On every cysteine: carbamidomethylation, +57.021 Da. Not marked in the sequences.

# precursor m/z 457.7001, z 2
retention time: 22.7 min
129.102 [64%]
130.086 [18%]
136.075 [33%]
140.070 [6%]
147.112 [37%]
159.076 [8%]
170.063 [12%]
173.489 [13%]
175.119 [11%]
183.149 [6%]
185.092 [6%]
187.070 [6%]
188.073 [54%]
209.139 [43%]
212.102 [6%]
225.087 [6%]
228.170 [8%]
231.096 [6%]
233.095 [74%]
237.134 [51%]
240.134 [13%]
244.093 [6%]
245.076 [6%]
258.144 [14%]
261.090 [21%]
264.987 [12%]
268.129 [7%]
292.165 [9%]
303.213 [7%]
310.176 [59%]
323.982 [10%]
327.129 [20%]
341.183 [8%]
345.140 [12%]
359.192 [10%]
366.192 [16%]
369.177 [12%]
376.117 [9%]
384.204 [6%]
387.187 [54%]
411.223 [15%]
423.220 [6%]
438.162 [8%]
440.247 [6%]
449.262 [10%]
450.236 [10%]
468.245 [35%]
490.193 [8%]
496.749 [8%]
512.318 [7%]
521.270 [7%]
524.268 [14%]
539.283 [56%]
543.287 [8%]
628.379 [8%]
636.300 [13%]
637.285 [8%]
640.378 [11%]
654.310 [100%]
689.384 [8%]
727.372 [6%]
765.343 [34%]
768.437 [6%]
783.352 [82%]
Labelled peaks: 147.112 [y_1]; 310.176 [y_2]; 411.223 [y_3]; 468.245 [y_4]; 539.283 [y_5]; 654.310 [y_6]; 783.352 [y_7]; 261.090 [b_2]; 376.117 [b_3]; 129.102 [y_1-18]; 130.086 [y_1-17]; 292.165 [y_2-18]; 450.236 [y_4-18]; 521.270 [y_5-18]; 636.300 [y_6-18]; 637.285 [y_6-17]; 765.343 [y_7-18]; 233.095 [a_2]; 159.076 [int. GT]; 187.070 [int. DA]; 244.093 [int. DAG]; 245.076 [int. ED]; 345.140 [int. DAGT]; 136.075 [immonium Y]
Proposed peptide: MEDAGTYK (almost certain)
Mods: none
Elemental formula: C38H59N9O15S
Theoretical neutral mass: 913.3851 Da
Error: +0.6 ppm
Explained intensity: 58%
Bond coverage: 7 of 7
Species: Mus musculus
Measured neutral mass: 913.386 Da
Order not shown by the fragments: none

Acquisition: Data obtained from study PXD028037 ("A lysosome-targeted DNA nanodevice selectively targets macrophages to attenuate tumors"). organism=Mus musculus. The protease used was trypsin. Fragmentation: HCD; instrument: Orbitrap Fusion Lumos.